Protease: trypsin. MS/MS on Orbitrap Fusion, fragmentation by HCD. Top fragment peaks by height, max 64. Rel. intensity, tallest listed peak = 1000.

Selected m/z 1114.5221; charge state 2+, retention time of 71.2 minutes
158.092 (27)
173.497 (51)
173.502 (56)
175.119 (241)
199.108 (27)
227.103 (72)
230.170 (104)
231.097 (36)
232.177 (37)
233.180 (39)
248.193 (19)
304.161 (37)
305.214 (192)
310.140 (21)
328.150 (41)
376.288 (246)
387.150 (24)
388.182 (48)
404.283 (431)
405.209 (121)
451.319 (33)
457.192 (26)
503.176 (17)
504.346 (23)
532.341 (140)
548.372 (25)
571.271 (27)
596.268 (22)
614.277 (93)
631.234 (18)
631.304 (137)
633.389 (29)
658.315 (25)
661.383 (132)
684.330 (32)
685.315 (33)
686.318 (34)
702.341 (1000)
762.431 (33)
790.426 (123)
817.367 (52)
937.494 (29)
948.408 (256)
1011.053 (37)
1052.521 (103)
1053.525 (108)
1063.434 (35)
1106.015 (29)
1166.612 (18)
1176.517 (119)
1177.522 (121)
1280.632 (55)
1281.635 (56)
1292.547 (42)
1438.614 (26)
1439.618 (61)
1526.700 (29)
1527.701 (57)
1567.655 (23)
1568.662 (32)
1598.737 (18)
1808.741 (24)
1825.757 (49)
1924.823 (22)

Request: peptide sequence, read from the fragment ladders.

The precursor's neutral mass is 2227.030 Da, given m/z 1114.5221 and charge 2+.

With water plus a proton (19.018) as the starting point, the y ladder from the C-terminus reads:
y1 175.119: +156.101 = R
y2 304.161: +129.042 = E
y3 405.209: +101.048 = T
y5 631.304: +226.095 = a gap, perhaps E + P
y6 702.341: +71.037 = A
y7 817.367: +115.026 = D
y8 948.408: +131.041 = M
y9 1063.434: +115.026 = D
y10 1176.517: +113.083 = L/I
y12 1438.614: +262.097 = a gap, perhaps D + F, or M + M
y13 1567.655: +129.041 = E
From the final y ion to the whole peptide (MH+): 660.38 = unidentified residues

b series, N-terminal end first, starting from the mass of a proton (1.007):
b1 404.283: +403.276 = V with the terminal +304.21
b2 532.341: +128.058 = Q
b3 661.383: +129.042 = E
b4 790.426: +129.043 = E
b5 937.494: +147.068 = F
b6 1052.521: +115.027 = D
b8 1280.632: +228.111 = a gap, perhaps D + L/I, or E + V, or M + P
b10 1526.700: +246.068 = a gap, perhaps D + M

Reading, N- to C-terminus: [TMTpro]-VQEEFDLDMDA[226.095]TER (unresolved stretches are given as masses). L = Leu or Ile.

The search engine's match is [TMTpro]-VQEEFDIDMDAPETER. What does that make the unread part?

- PE: calculated 226.095, observed 226.095
Peptide mass: 2227.028 Da (calculated).

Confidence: 0.99
Assignments:
158.09,y1-NH3
175.12,y1
199.11,int. PE-CO
227.10,int. PE
231.10,int. ET
304.16,y2
305.21,whole tag
310.14,int. PET-H2O
328.15,int. PET
376.29,a1
387.15,int. QEE
388.18,y3-NH3
404.28,b1
405.21,y3
457.19,int. PETE
504.35,a2
532.34,b2
614.28,y5-NH3
631.30,y5
633.39,a3
661.38,b3
684.33,y6-H2O
685.32,y6-NH3
702.34,y6
762.43,a4
790.43,b4
817.37,y7
937.49,b5
948.41,y8
1052.52,b6
1053.53,b6 M+1
1063.43,y9
1106.02,parent-NH3 2+
1176.52,y10
1177.52,y10 M+1
1280.63,b8
1281.64,b8 M+1
1438.61,y12
1526.70,b10
1567.66,y13
1568.66,y13 M+1